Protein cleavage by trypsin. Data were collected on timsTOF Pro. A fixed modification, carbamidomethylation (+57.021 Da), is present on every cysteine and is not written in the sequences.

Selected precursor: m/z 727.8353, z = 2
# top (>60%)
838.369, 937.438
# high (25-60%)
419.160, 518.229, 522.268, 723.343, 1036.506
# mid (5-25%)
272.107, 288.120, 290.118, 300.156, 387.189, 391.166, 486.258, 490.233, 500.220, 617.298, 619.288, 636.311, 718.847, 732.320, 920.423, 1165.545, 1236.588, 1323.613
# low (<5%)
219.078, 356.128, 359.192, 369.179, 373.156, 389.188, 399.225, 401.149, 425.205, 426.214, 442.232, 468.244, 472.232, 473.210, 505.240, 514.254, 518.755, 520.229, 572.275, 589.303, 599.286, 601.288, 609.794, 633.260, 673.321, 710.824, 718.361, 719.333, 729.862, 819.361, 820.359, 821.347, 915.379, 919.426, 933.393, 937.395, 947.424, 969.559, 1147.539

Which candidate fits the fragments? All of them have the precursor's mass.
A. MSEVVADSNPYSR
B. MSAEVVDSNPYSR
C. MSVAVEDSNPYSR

MSAEVVDSNPYSR, candidate B.

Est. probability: 99%
Labelled peaks: 219.078 is b2, 272.107 is b3-H2O, 288.120 is internal SAE, 290.118 is b3, 300.156 is internal AEV, 387.189 is internal SAEV, 391.166 is a4, 399.225 is internal AEVV, 401.149 is b4-H2O, 419.160 is b4, 490.233 is a5, 500.220 is b5-H2O, 505.240 is y4-NH3, 518.229 is b5, 518.755 is y9 2+, 522.268 is y4, 589.303 is a6, 599.286 is b6-H2O, 609.794 is y11-H2O 2+, 617.298 is b6, 619.288 is y5-NH3, 636.311 is y5, 723.343 is y6, 732.320 is b7, 819.361 is b8, 820.359 is y7-H2O, 821.347 is y7-NH3, 838.369 is y7, 915.379 is b9-H2O, 919.426 is y8-H2O, 920.423 is y8-NH3, 933.393 is b9, 937.438 is y8, 1036.506 is y9, 1147.539 is y10-H2O, 1165.545 is y10, 1236.588 is y11, 1323.613 is y12